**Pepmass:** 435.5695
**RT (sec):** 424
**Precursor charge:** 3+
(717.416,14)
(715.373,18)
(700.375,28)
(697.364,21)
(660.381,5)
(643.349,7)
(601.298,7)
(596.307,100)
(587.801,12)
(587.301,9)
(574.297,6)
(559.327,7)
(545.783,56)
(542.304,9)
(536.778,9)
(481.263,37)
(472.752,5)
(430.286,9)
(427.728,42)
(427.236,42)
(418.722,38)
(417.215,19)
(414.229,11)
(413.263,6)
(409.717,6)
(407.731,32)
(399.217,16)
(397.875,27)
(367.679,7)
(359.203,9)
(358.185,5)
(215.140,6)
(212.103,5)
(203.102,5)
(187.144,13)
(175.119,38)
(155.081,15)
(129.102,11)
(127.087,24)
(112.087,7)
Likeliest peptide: ITEKVSSNRDR, probability 0.99
PTMs: none; Elemental formula: C52H93N19O20; Calculated mass: 1303.6844 Da; Error: +1.7 ppm; Matched intensity: 47%; Bond coverage: 6 of 10; From protein: PUR-alpha/beta/gamma DNA/RNA-binding (Amuc_2038, B2UP77); Organism: Akkermansia muciniphila
Fragment ions: immonium R-NH3 112.087 | y1 175.119 | a2 187.144 | b2 215.140 | internal-SNR 358.185 | y6++ 367.679 | y10+++ 397.875 | y7++ 417.215 | y8-NH3++ 472.752 | y8++ 481.263 | y9-H2O++ 536.778 | y9++ 545.783 | y10-H2O++ 587.301 | y10-H2O++ M+1 587.801 | y10++ 596.307
Probable co-eluting peptide: GPGTEVRR, charge 2, m/z 436.24; its peaks: b2 155.081 | b3 212.103 | y3 430.286 | y4 559.327 | y5 660.381 | b7 697.364

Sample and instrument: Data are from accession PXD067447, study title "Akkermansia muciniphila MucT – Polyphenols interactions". Sample: Akkermansia muciniphila ATCC BAA-835. Proteins were cut into peptides with trypsin. Instrument and fragmentation method: Orbitrap Exploris 480, HCD.